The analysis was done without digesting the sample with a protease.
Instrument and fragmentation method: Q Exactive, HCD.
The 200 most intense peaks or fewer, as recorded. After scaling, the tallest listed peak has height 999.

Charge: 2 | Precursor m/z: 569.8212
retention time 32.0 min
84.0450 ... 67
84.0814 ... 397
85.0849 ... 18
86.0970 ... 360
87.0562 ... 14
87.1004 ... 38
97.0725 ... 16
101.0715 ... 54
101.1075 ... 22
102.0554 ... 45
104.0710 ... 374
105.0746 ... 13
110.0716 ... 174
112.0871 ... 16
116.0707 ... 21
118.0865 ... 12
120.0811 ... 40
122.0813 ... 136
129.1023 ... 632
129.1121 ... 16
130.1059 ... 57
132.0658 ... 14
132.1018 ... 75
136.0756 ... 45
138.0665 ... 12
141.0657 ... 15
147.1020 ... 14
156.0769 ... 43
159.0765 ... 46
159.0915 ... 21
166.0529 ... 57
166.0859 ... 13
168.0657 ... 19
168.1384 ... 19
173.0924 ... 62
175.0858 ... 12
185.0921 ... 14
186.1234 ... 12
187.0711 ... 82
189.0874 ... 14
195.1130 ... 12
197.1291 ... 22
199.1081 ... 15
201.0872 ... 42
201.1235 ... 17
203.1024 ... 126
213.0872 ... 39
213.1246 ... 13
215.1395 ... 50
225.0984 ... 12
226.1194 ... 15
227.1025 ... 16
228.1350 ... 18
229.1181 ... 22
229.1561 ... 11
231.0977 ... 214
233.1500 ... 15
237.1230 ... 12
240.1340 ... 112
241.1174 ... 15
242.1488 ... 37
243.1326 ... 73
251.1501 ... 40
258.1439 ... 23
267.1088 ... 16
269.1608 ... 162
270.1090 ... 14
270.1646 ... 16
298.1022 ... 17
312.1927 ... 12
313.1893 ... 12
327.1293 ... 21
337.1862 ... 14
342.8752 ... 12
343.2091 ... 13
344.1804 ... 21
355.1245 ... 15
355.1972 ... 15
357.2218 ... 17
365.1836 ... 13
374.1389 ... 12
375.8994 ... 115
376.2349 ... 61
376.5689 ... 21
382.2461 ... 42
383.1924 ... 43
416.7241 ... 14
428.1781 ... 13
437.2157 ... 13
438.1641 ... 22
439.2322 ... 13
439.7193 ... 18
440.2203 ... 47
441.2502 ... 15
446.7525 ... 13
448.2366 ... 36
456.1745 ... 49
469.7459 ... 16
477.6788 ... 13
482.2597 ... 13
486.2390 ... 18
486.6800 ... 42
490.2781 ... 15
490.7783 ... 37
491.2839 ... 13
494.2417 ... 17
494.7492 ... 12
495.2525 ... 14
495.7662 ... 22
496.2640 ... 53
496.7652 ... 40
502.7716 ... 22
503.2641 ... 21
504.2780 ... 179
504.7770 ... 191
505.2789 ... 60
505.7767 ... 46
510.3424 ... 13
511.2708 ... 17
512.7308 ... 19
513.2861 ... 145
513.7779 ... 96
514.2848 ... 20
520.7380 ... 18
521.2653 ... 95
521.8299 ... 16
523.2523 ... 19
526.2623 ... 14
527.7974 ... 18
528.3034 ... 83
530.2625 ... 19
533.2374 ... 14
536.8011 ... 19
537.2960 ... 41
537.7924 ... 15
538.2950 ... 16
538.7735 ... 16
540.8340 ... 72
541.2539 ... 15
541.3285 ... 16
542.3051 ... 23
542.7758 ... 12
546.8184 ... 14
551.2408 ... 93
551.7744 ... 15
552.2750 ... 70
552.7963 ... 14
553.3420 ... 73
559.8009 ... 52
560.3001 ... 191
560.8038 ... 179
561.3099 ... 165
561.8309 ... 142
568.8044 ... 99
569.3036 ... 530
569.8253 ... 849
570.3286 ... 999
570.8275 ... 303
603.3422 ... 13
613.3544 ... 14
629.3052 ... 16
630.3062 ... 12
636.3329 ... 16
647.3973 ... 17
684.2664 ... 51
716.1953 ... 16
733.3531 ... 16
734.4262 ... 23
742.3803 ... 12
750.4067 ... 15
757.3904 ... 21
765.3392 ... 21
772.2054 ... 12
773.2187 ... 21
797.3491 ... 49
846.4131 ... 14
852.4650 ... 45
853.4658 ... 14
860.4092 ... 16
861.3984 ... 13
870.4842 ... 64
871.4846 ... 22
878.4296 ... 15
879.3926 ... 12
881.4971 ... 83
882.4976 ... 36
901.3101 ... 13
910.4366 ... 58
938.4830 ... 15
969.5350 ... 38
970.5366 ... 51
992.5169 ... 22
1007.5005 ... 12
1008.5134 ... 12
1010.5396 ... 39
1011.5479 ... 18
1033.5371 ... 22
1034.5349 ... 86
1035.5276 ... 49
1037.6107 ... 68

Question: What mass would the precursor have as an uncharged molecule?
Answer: 1137.628 Da, which is the difference m/z − 1.00728 multiplied by 2.

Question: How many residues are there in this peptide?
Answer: A total of 9 residues.

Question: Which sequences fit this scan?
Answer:
1. KEFSHKIHL (99%)

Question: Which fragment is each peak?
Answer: 84.0450 imm(E-H2O), 84.0814 imm(K-NH3), 85.0849 imm(K-NH3) iso1, 86.0970 imm(L/I), 87.1004 imm(L/I) iso1, 101.1075 a1, 102.0554 imm(E), 110.0716 imm(H), 120.0811 imm(F), 132.1018 y1, 240.1340 b2-H2O, 241.1174 b2-NH3, 251.1501 y2-H2O, 258.1439 b2, 269.1608 y2, 270.1646 y2 iso1, 382.2461 y3, 441.2502 y7++, 495.7662 b8-NH3++, 504.2780 b8++, 504.7770 b8++ iso1, 505.2789 b8++ iso2, 505.7767 b8++ iso3, 510.3424 y4, 629.3052 b5, 630.3062 b5 iso1, 647.3973 y5, 734.4262 y6, 757.3904 b6, 852.4650 b7-H2O, 853.4658 b7-H2O iso1, 870.4842 b7, 871.4846 b7 iso1, 881.4971 y7, 882.4976 y7 iso1, 992.5169 y8-H2O, 1010.5396 y8, 1011.5479 y8 iso1

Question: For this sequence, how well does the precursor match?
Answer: The mass error is -1.4 ppm, as the calculated m/z is 569.8220.

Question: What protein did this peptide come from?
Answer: Pyridine nucleotide-disulfide oxidoreductase domain-containing protein 1 (PYROXD1, Q8WU10), residues 249 to 257.

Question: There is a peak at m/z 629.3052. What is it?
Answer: Identity of m/z 629.3052: b5 - the first 5 residues (KEFSH), charge 1+.